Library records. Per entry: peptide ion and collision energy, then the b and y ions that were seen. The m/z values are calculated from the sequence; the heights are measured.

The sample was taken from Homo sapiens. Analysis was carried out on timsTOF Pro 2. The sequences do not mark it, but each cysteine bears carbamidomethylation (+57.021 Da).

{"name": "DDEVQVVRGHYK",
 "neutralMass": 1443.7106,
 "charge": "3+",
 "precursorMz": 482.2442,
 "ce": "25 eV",
 "mzs": [231.061,310.176,330.682,360.104,380.217,429.751,447.235,493.780,504.257,543.314,607.836,660.358,665.349,759.426,858.494,986.553,1085.621],
 "intensities": [30,28,42,30,47,41,42,33,13,100,46,30,48,33,33,18,23],
 "ann": ["b2","y2","y5^2","b3","y6^2","y7^2","y3","y8^2","y4","y9^2","y10^2","y5","y11^2","y6","y7","y8","y9"]}

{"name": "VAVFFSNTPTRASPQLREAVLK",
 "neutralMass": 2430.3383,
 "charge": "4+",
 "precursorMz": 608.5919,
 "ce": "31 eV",
 "mzs": [260.197,270.181,359.265,417.250,430.302,527.324,684.410,715.446,738.386,783.460,828.530,833.984,891.005,934.521,937.008,963.493,1001.529,1008.055,1053.641,1081.589,1140.674,1211.711],
 "intensities": [31,12,3,8,16,21,14,13,19,66,7,72,16,100,7,7,12,99,24,27,12,6],
 "ann": ["y2","b3","y3","b4","y4","y9^2","y12^2","y6","b14^2","y14^2","y7","y15^2","y16^2","y17^2","b17^2","b9","b18^2","y18^2","y9","y19^2","y10","y11"]}

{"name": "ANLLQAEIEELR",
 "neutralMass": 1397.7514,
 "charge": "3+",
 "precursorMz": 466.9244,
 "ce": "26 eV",
 "mzs": [288.203,412.255,417.246,540.314,546.288,659.372,740.394,788.415,859.452,987.511,1100.595],
 "intensities": [75,50,100,92,85,79,40,40,86,49,22],
 "ann": ["y2","b4","y3","b5","y4","y5","b7","y6","y7","y8","y9"]}

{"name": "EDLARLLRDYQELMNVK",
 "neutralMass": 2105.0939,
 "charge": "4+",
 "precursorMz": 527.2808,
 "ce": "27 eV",
 "mzs": [360.224,491.265,604.349,623.333,648.324,687.362,704.866,733.391,751.884,873.946],
 "intensities": [38,100,70,67,76,48,44,17,50,25],
 "ann": ["y3","y4","y5","b10^2","y10^2","b11^2","y11^2","y6","b12^2","b14^2"]}

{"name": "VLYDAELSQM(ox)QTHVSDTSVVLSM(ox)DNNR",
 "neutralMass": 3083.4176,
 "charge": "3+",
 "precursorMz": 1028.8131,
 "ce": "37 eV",
 "mzs": [518.232,562.287,665.267,691.330,752.299,804.414,859.906,865.383,959.950,964.452,1033.468,1060.994,1063.520,1110.528,1141.013,1150.552,1166.540,1167.070,1197.555,1262.076,1366.627],
 "intensities": [31,58,34,27,100,20,34,41,36,21,24,61,75,45,33,18,29,75,42,65,50],
 "ann": ["y4","b5","y5","b6","y6","b7","b15^2","y7","y17^2","y8","y18^2","b19^2","y9","b20^2","y20^2","y10","b10","b21^2","y21^2","y22^2","y12"]}

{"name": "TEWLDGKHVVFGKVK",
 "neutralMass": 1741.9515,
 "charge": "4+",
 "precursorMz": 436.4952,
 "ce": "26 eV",
 "mzs": [374.276,417.177,431.298,530.261,578.366,607.356,677.434,776.503,913.562],
 "intensities": [39,52,46,53,61,100,70,47,63],
 "ann": ["y3","b3","y4","b4","y5","y11^2","y6","y7","y8"]}